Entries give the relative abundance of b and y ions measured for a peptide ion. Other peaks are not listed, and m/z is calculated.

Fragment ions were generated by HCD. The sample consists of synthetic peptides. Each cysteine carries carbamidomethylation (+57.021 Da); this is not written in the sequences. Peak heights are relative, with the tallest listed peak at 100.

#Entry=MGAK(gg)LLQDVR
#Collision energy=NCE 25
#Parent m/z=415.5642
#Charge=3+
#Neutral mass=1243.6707
m/z,Int.,annotation
175.119,8,y1+
189.069,7,b2+
259.140,4,y4++
260.106,4,b3+
274.187,64,y2+
308.168,5,b5++
315.682,5,y5++
364.710,4,b6++
389.214,43,y3+
486.253,2,b8++
493.293,9,y7++
502.244,7,b4+
517.273,100,y4+
528.812,10,y8++
557.322,15,y9++
615.328,41,b5+
630.357,31,y5+
728.412,12,b6+
743.441,19,y6+
//

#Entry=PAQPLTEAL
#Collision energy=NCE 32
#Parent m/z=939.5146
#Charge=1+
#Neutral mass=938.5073
m/z,Int.,annotation
169.097,19,b2+
203.139,9,y2+
297.156,100,b3+
394.208,22,b4+
433.229,12,y4+
507.293,13,b5+
608.340,11,b6+
643.366,76,y6+
737.383,29,b7+
808.420,23,b8+
//

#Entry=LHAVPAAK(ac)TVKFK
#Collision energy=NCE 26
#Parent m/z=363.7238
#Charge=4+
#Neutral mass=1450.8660
m/z,Int.,annotation
147.113,14,y1+
251.150,44,b2+
259.658,9,b5++
294.181,20,y2+
295.176,4,b6++
322.187,100,b3+
344.546,52,y9+++
396.753,35,y6++
421.256,99,b4+
432.271,58,y7++
467.790,47,y8++
516.316,24,y9++
521.345,13,y4+
589.346,5,b6+
622.392,49,y5+
792.498,15,y6+
863.535,9,y7+
934.572,4,y8+
//

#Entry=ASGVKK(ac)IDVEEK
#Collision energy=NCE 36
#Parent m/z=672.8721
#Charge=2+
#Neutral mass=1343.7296
m/z,Int.,annotation
147.113,89,y1+
159.076,20,b2+
216.098,29,b3+
276.155,86,y2+
315.166,28,b4+
405.198,28,y3+
421.243,20,b8++
443.261,7,b5+
504.266,69,y4+
515.793,40,y8++
565.327,5,y9++
593.838,20,y10++
613.367,57,b6+
619.293,72,y5+
637.354,24,y11++
726.451,34,b7+
732.377,69,y6+
841.478,56,b8+
902.483,100,y7+
940.546,22,b9+
1030.578,75,y8+
1069.589,8,b10+
1186.668,8,y10+
//

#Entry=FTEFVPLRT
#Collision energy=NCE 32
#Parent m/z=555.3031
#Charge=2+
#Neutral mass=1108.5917
m/z,Int.,annotation
120.066,1,y1+
243.655,6,y4++
249.123,23,b2+
276.167,2,y2+
378.166,18,b3+
389.251,2,y3+
486.303,100,y4+
525.234,6,b4+
585.372,37,y5+
732.440,63,y6+
861.483,74,y7+
962.531,19,y8+
//

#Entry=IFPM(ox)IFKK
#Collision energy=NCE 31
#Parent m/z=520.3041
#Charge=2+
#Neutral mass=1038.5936
m/z,Int.,annotation
147.113,8,y1+
261.160,23,b2+
275.208,3,y2+
390.228,100,y6++
422.276,6,y3+
463.762,18,y7++
505.248,12,b4+
535.360,8,y4+
682.396,6,y5+
779.448,97,y6+
926.517,5,y7+
//

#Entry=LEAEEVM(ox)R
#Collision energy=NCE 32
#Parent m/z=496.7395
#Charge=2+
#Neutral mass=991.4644
m/z,Int.,annotation
175.119,10,y1+
243.134,83,b2+
314.171,10,b3+
322.154,9,y2+
375.676,10,y6++
421.223,15,y3+
440.197,9,y7++
443.214,1,b4+
550.265,27,y4+
679.308,24,y5+
750.345,100,y6+
879.388,24,y7+
//

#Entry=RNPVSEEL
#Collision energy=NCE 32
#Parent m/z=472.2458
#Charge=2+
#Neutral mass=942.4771
m/z,Int.,annotation
132.102,60,y1+
234.140,2,b4++
261.145,4,y2+
271.151,21,b2+
277.656,3,b5++
368.204,3,b3+
467.272,42,b4+
554.305,22,b5+
683.347,100,b6+
812.390,74,b7+
//

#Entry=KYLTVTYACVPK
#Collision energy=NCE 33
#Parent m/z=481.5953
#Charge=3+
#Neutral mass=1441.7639
m/z,Int.,annotation
147.113,9,y1+
244.166,100,y2+
252.136,2,y4++
287.655,3,y5++
292.166,4,b2+
343.234,13,y3+
353.710,3,b6++
369.186,6,y6++
405.250,10,b3+
419.710,1,y7++
503.265,26,y4+
506.297,27,b4+
574.302,67,y5+
576.310,3,y10++
605.366,31,b5+
706.413,11,b6+
737.365,35,y6+
838.413,14,y7+
869.477,3,b7+
//